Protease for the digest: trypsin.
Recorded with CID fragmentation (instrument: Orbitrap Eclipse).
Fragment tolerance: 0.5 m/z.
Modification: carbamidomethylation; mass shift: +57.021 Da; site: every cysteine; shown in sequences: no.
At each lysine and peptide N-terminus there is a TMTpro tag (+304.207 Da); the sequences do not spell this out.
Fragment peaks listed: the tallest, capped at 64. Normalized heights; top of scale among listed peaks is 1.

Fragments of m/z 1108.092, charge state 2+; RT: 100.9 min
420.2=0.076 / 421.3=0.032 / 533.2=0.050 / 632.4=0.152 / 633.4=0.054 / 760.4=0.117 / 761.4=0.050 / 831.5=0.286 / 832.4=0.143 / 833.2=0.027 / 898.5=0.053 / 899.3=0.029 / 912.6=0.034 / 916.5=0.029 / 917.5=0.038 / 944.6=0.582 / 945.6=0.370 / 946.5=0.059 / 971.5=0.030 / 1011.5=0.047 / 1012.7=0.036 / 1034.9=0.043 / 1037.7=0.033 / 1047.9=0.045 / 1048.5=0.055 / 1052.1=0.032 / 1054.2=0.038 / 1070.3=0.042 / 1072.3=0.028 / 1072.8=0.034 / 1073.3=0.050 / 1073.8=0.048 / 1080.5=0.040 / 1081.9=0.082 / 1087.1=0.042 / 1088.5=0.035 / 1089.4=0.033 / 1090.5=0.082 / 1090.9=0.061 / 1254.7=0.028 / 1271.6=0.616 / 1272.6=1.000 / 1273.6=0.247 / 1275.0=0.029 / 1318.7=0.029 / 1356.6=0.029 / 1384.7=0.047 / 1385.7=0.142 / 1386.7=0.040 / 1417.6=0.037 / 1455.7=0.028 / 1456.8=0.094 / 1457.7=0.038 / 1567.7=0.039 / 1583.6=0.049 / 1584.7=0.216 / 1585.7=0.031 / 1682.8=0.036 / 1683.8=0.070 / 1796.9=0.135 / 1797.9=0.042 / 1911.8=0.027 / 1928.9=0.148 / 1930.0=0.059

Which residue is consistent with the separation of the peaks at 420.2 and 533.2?
Measured gap 113.0 versus residue mass 113.1: a match to leucine or isoleucine (L/I).

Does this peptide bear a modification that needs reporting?
No, none to report.

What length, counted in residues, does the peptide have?
Its length is 16 residues.

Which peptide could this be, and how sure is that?
DLVQAIPYLNSYMDIR 0.98

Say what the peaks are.
898.5: y7
1011.5: y8
1271.6: y10
1384.7: y11
1455.7: y12
1682.8: y14
420.2: b1
533.2: b2
632.4: b3
760.4: b4
831.5: b5
944.6: b6
1254.7: y10-NH3
633.4: b3 M+1
761.4: b4 M+1
832.4: b5 M+1
899.3: y7 M+1
945.6: b6 M+1
1012.7: y8 M+1